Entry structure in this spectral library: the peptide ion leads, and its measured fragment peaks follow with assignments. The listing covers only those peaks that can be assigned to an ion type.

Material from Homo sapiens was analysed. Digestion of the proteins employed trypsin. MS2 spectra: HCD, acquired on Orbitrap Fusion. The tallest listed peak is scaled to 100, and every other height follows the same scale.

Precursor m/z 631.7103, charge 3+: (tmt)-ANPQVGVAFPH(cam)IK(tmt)
120.081 [54%] imm(F)
157.096 [7%] int(VG)
226.117 [13%] int(PQ)
230.170 [100%] whole tag
264.145 [10%] int(PH(cam)-CO)
273.210 [7%] a(1)
292.140 [51%] int(PH(cam))
301.206 [13%] b(1)
342.223 [42%] y(3)(2+)
376.275 [81%] y(1)
390.750 [39%] y(4)(2+)
415.249 [42%] b(2)
489.359 [53%] y(2)
622.355 [8%] b(4)-H2O
640.362 [41%] b(4)
683.445 [23%] y(3)
739.432 [14%] b(5)
780.493 [49%] y(4)
796.453 [54%] b(6)
895.515 [19%] b(7)
966.555 [25%] b(8)
1113.620 [10%] b(9)
Assignment confidence: 90%

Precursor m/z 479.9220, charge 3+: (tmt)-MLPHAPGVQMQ
147.076 [100%] y(1)
155.081 [45%] int(PG)
230.169 [32%] whole tag
235.119 [15%] int(PH)
254.149 [32%] int(PGV)
278.115 [13%] y(2)
333.212 [7%] a(1)
354.706 [93%] b(4)(2+)
361.209 [21%] b(1)
382.208 [18%] int(PGVQ)
390.224 [59%] b(5)(2+)
438.755 [7%] b(6)(2+)
446.300 [6%] a(2)
467.260 [56%] b(7)(2+)
474.293 [88%] b(2)
516.795 [13%] b(8)(2+)
571.348 [21%] b(3)
680.413 [17%] a(4)
708.407 [55%] b(4)
751.443 [17%] a(5)
779.442 [42%] b(5)
Assignment confidence: 99%